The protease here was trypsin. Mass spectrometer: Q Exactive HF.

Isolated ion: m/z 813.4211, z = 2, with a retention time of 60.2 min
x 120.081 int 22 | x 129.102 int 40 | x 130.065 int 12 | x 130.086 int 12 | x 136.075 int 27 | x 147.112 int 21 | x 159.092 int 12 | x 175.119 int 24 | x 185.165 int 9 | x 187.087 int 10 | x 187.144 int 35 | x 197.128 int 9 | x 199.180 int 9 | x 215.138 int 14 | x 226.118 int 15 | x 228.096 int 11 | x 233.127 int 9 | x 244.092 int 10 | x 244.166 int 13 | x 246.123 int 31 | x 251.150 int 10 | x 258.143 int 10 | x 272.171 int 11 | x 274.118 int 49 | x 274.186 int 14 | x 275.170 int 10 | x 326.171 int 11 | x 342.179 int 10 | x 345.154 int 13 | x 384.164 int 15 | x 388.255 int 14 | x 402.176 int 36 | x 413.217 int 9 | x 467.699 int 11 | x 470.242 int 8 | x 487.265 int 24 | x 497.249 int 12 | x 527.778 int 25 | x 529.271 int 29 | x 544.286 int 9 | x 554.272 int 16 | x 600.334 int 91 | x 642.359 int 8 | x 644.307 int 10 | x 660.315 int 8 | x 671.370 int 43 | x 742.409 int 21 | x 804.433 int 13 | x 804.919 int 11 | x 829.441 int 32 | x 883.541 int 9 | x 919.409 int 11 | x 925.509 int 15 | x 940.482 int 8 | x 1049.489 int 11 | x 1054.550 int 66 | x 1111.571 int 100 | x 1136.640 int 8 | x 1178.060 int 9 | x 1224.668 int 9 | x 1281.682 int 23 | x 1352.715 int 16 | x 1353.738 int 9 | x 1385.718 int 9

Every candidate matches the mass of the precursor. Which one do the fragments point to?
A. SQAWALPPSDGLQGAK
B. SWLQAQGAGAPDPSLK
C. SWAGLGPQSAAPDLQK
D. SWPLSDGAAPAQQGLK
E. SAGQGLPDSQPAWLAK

C, namely SWAGLGPQSAAPDLQK.

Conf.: 0.99
Peak annotations:
1111.571  y11
600.334  y5
1054.550  y10
274.118  b2
671.370  y6
129.102  y1-H2O
402.176  b4
829.441  y8
246.123  a2
527.778  y10++
1281.682  y13
147.112  y1
742.409  y7
554.272  b6-H2O
1352.715  y14
384.164  b4-H2O
226.118  int PQ
388.255  y3
345.154  b3
130.086  y1-NH3
159.092  Imm-W
497.249  b5-H2O
326.171  int PDL
258.143  y2-NH3
275.170  y2